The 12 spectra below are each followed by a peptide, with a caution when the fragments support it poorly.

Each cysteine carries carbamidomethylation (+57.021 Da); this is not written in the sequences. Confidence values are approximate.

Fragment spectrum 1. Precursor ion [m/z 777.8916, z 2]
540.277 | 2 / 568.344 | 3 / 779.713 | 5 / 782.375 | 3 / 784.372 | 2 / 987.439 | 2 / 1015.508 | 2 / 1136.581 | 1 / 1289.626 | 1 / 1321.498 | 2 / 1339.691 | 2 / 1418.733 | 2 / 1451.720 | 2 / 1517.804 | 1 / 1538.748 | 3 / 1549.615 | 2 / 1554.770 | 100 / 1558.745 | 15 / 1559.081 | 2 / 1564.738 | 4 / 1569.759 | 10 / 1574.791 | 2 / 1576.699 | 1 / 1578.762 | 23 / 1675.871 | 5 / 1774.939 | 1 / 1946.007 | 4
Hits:
1) SPLNQGDSSTPNLPK | tentative, 60%
Assignments:
ion	m/z
y5	568.344
y10	1015.508
b5	540.277
b10	987.439
precursor	1554.770

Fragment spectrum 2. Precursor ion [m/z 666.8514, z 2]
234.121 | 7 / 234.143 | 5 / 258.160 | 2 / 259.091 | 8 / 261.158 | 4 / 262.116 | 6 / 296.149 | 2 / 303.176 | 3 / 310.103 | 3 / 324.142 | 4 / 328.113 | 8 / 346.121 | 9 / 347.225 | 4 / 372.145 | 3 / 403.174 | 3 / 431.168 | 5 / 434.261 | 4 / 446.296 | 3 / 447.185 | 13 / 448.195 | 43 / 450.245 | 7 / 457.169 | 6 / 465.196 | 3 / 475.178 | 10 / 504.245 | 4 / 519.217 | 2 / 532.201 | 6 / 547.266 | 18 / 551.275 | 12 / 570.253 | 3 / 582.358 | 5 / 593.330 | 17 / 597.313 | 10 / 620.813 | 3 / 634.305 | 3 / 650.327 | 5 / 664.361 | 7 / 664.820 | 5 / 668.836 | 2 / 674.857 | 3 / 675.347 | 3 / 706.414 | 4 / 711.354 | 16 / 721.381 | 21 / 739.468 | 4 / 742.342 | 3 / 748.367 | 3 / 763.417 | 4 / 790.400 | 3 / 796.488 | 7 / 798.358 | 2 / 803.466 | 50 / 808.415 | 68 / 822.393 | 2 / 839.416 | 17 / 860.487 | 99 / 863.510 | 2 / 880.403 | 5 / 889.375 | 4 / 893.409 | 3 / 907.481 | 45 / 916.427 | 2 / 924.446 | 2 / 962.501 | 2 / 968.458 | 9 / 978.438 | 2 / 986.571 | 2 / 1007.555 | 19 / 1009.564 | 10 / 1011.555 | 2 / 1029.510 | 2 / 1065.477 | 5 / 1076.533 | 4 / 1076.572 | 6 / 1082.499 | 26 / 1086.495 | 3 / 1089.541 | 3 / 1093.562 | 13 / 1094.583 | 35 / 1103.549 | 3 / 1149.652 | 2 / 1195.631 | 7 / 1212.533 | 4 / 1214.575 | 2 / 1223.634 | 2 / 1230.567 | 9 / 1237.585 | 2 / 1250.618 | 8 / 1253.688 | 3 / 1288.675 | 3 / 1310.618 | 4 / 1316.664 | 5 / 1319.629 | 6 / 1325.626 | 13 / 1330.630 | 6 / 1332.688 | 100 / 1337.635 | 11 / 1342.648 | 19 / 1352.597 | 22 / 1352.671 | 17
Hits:
1) HWFVLTDSSLK | good, 90%
Precursor error: +0.6 ppm | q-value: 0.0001
Assignments:
ion	m/z
y3	347.225
y4	434.261
y6	650.327
y7	763.417
y9	1009.564
y10	1195.631
b2	324.142
b8-H2O	968.458
a2	296.149
precursor	1332.688

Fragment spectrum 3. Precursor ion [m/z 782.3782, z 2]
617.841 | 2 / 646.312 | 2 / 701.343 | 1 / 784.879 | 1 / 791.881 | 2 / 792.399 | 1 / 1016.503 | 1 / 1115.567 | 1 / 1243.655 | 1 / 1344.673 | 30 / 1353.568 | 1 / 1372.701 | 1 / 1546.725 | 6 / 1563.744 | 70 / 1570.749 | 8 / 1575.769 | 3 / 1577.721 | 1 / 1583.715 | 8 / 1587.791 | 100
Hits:
1) NGLSHSLSGFSQSSR | tentative, 60%
Assignments:
ion	m/z
precursor	1563.744

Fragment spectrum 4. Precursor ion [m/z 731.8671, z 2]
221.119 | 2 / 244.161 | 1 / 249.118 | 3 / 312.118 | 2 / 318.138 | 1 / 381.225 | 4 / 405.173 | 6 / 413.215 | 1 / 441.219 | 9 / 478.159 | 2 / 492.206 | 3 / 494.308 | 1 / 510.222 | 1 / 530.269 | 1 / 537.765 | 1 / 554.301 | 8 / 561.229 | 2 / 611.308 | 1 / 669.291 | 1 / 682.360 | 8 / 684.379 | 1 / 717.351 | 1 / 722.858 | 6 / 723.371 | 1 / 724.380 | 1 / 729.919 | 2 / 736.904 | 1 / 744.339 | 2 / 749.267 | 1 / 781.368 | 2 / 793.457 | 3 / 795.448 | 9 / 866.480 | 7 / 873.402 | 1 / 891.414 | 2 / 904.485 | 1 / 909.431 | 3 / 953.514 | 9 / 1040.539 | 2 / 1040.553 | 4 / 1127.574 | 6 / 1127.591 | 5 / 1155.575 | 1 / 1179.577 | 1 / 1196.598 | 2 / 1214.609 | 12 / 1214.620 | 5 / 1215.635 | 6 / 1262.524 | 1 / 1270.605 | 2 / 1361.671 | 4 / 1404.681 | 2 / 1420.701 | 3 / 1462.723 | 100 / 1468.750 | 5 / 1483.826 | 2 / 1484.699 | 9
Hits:
1) TFSSSSALQIHER | firm, 99%
Precursor error: -1.1 ppm | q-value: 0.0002
Assignments:
ion	m/z
y3	441.219
y4	554.301
y5	682.360
y6	795.448
y7	866.480
y8	953.514
y9	1040.553
y10	1127.574
y11	1214.609
y12	1361.671
b5	510.222
b8	781.368
b9	909.431
y11-H2O	1196.598
b4-H2O	405.173
b5-H2O	492.206
b9-H2O	891.414
b12-H2O	1270.605
precursor-H2O++	722.858
precursor	1462.723

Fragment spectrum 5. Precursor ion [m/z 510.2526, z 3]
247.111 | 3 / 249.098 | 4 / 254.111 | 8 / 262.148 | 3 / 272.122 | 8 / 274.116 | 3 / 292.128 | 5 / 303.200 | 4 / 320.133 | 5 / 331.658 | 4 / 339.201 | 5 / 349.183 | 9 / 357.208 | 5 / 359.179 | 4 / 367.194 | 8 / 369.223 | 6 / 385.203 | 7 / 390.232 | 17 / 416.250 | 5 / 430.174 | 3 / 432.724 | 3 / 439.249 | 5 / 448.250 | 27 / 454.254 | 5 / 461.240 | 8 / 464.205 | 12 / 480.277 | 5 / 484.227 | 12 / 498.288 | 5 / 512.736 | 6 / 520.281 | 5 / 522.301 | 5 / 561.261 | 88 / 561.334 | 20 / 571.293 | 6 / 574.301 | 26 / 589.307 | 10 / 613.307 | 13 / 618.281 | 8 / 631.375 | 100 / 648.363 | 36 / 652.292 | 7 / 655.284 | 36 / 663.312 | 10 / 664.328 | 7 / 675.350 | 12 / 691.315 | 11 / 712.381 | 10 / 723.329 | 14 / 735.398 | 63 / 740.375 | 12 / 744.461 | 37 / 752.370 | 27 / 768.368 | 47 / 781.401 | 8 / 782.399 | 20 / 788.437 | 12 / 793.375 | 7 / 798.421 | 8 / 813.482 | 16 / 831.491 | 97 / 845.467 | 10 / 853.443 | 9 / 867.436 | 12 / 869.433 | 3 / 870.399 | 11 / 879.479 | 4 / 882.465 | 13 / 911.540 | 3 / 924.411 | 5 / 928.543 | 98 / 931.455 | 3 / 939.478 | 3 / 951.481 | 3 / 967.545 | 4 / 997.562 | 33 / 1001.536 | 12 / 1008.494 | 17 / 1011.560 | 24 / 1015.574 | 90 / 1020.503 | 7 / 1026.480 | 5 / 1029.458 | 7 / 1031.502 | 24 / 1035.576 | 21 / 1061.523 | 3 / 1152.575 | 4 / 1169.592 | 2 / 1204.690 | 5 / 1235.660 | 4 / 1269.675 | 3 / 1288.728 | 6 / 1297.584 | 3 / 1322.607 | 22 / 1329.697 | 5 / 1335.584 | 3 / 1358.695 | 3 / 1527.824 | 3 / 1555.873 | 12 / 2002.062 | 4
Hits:
1) IHGMSELVTPDSSR | good, 90%
Precursor error: +0.5 ppm | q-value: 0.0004
Assignments:
ion	m/z
y2	262.148
y3	349.183
y4	464.205
y5	561.261
y6++	331.658
b6	655.284
b7	768.368
b8	867.436
a7	740.375

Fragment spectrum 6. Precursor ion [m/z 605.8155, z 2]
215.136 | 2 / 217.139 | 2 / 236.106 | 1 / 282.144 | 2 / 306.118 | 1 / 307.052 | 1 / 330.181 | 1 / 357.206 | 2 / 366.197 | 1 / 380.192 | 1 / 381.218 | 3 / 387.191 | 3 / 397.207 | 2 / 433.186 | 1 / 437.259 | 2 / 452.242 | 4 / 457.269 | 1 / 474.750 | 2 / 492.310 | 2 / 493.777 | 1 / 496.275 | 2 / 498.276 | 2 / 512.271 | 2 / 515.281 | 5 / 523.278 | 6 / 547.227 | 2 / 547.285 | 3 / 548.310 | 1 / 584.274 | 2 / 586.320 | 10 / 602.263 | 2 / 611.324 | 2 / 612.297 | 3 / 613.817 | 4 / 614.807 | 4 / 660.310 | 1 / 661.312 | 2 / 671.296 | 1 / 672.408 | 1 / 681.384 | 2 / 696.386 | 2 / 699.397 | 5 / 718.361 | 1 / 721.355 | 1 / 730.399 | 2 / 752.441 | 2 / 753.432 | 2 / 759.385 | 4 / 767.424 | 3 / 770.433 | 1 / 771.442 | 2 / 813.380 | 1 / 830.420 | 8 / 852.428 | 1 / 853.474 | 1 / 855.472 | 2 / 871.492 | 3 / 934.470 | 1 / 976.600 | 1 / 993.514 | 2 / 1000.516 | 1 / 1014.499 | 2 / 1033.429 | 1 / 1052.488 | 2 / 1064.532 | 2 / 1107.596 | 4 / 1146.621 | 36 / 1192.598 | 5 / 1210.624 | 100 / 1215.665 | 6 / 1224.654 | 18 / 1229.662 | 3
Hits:
1) RM(+15.99)ENLVAYAK | good, 90%
Precursor error: -0.9 ppm | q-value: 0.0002
Assignments:
ion	m/z
y3	381.218
y4	452.242
b3	433.186
b4	547.227
b5	660.310
b6	759.385
b6++	380.192
b7	830.420
b9	1064.532
b7-NH3	813.380
b9-CH4SO	1000.516
precursor	1210.624

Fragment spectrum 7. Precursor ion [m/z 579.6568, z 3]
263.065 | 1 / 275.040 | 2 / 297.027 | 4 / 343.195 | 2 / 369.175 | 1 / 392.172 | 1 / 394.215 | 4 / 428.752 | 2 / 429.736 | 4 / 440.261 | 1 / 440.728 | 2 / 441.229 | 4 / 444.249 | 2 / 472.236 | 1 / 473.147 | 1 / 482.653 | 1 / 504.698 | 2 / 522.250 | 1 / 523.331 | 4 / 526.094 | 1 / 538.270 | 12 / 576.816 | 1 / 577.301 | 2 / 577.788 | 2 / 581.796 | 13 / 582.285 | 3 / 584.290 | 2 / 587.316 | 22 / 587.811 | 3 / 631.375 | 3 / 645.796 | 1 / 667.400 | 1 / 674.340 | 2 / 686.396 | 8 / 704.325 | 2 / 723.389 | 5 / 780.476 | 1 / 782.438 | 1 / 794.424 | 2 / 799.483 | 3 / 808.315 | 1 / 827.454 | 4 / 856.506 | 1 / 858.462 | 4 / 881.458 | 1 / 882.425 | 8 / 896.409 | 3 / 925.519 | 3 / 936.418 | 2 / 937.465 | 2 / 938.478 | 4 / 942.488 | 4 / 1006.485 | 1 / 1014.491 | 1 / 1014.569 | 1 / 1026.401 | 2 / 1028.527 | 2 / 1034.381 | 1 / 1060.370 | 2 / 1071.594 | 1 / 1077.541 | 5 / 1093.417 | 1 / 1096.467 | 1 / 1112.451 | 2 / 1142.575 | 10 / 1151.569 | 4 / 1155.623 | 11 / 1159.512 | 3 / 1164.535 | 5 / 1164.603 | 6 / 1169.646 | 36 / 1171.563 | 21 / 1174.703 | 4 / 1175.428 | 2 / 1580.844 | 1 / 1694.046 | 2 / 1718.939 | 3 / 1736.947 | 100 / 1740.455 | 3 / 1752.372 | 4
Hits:
1) RPAVVYIGSAGKPHER | good, 90%
Precursor error: +0.2 ppm | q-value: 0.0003
Assignments:
ion	m/z
y4	538.270
y6	723.389
y7	794.424
y8	881.458
y9	938.478
y15	1580.844
b5	523.331
b6	686.396
b7	799.483
b8	856.506
b8++	428.752
b10	1014.569
b11	1071.594
b9-H2O	925.519
precursor	1736.947

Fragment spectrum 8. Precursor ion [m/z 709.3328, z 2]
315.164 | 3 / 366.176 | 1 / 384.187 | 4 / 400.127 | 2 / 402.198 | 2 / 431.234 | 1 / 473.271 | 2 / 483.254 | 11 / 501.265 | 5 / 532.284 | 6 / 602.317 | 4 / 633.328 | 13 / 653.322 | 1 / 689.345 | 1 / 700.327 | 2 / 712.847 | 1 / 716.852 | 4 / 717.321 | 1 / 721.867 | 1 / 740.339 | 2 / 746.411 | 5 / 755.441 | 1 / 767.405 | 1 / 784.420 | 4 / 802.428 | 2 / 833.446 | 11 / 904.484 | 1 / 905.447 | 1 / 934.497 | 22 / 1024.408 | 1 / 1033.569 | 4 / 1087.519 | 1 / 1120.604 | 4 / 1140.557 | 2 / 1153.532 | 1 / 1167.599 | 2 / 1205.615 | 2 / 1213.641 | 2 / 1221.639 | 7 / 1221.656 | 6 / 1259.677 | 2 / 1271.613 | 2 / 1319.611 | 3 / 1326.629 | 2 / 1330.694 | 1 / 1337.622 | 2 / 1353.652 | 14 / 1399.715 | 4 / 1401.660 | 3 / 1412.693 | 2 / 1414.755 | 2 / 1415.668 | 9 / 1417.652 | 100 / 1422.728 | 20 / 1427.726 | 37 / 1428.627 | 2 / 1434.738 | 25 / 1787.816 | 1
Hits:
1) M(+15.99)HDLNIAM(+15.99)DGLR | fair, 80%
2) M(+15.99)HDLNLAM(+15.99)DGLR | speculative, 10%
The I/L forms fit the peaks equally well.
Assignments, taking the likeliest candidate:
ion	m/z
y8	905.447
b3	400.127
b6	740.339
y9-NH3++	501.265
precursor-H2O++	700.327
precursor	1417.652

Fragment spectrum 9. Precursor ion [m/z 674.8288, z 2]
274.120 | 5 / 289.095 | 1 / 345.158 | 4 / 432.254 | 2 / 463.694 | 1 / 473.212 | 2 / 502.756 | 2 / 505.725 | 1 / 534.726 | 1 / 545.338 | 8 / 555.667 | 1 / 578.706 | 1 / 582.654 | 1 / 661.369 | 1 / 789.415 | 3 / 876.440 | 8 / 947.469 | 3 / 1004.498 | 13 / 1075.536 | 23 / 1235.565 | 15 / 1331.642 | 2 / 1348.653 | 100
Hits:
1) LCAGASEDIREK | firm, 99%
Precursor error: -1.6 ppm | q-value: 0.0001
Assignments:
ion	m/z
y3	432.254
y4	545.338
y6	789.415
y7	876.440
y8	947.469
y9	1004.498
y9++	502.756
y10	1075.536
y11	1235.565
b2	274.120
b3	345.158
b5	473.212
precursor	1348.653
int(CAG)	289.095

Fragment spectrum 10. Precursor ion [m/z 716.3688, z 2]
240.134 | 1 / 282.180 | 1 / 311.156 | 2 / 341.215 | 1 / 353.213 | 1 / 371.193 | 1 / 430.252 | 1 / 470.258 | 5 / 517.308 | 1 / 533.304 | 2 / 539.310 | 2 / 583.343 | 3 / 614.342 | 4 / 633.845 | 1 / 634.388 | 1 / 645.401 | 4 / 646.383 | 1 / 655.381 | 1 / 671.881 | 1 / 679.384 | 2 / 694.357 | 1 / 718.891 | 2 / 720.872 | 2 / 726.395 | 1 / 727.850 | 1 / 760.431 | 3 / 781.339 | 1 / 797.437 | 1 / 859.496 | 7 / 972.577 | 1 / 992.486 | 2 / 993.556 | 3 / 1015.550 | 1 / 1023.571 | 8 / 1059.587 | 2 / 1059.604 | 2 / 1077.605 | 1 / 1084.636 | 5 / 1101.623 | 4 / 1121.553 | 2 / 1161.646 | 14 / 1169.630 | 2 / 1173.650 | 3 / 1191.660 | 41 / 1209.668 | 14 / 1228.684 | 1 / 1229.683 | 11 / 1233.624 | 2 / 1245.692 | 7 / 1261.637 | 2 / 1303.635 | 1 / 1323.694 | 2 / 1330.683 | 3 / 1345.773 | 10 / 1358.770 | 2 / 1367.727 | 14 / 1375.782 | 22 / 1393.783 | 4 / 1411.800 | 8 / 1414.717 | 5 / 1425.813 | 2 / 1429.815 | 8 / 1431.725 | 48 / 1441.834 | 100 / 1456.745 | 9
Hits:
1) TPIQVLHEYGM(+15.99)K | good, 90%
Precursor error: +0.2 ppm | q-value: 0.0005
Assignments:
ion	m/z
y8	992.486
y10	1233.624
y11	1330.683
b5	539.310
y10-CH4SO	1169.630
b6-H2O	634.388
b10-NH3	1121.553
precursor	1431.725

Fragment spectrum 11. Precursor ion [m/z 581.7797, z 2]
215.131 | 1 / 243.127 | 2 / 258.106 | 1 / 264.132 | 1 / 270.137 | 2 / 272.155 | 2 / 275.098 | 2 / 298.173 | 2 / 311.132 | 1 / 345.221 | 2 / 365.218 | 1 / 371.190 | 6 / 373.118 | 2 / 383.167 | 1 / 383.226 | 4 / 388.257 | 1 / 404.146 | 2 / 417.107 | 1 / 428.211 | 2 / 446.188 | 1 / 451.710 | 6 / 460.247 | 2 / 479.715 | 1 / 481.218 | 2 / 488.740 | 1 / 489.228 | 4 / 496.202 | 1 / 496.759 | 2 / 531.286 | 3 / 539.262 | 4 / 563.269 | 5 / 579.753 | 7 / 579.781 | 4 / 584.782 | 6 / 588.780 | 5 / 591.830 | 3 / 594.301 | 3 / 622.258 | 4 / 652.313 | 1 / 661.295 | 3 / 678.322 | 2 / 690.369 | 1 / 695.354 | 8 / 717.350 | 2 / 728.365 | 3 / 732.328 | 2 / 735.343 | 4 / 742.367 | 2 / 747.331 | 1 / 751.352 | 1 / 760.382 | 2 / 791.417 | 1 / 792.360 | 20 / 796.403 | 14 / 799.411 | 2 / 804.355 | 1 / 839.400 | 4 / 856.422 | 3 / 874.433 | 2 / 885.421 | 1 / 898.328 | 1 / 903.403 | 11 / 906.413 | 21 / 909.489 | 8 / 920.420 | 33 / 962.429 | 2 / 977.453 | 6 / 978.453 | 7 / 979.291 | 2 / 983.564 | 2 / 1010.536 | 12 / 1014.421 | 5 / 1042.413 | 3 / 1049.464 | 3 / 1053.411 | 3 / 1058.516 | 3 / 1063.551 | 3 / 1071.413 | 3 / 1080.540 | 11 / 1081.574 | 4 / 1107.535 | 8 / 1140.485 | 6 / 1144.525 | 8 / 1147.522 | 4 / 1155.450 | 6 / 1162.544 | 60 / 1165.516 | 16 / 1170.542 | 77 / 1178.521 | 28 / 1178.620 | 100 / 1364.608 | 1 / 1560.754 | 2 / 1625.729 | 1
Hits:
1) LEQGGM(+15.99)ADGLR | good, 90%
Precursor error: +0.0 ppm | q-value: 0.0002
Assignments:
ion	m/z
y3	345.221
y4	460.247
y5	531.286
y6	678.322
y7	735.343
y8	792.360
y9	920.420
y10	1049.464
b3	371.190
b4	428.211
y6-NH3	661.295
y8-CH4SO	728.365
y9-CH4SO	856.422
y9-NH3	903.403
y9-H2O++	451.710
precursor	1162.544

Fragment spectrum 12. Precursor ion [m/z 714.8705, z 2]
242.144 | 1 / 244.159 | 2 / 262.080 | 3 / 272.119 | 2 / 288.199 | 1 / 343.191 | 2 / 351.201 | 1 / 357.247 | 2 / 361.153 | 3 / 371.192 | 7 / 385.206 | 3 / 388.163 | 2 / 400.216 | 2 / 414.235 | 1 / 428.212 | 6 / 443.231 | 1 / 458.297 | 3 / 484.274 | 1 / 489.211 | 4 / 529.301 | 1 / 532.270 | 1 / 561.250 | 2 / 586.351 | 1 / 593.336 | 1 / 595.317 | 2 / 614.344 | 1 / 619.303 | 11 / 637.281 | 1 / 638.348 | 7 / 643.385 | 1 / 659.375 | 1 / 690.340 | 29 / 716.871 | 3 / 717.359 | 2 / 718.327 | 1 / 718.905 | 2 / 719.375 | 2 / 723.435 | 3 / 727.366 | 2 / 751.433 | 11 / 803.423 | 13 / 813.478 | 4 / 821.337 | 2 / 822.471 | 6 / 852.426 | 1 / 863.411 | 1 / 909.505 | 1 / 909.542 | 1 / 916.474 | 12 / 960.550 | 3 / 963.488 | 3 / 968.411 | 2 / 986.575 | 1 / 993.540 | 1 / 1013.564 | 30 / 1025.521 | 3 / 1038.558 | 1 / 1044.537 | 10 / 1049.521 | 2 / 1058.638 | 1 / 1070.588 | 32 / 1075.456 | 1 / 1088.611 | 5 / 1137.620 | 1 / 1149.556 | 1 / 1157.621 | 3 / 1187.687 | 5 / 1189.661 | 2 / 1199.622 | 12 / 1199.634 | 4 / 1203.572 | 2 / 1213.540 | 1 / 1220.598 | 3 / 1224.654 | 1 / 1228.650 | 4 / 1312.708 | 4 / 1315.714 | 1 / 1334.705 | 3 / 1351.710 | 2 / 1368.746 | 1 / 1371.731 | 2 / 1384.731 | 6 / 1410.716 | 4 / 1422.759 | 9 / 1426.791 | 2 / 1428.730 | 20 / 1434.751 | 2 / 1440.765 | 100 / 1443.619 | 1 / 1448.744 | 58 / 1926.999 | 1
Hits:
1) AEALQGEAEELLR | good, 90%
Precursor error: +0.6 ppm | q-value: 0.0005
Assignments:
ion	m/z
y2	288.199
y5	659.375
y8	916.474
y9	1044.537
y10	1157.621
y11	1228.650
b3	272.119
b4	385.206
precursor	1428.730

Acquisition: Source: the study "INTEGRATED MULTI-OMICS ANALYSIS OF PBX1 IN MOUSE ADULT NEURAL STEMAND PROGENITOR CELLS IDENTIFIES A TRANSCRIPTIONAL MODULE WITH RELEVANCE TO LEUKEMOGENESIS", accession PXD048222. In terms of species, the sample is from Mus musculus. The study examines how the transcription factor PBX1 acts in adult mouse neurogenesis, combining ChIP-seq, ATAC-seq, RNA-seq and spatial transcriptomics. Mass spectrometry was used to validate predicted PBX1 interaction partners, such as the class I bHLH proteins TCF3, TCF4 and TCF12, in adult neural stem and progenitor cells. Digest: trypsin. The instrument was timsTOF Pro 2. Charge deconvolution was applied to those fragments whose charge was readable.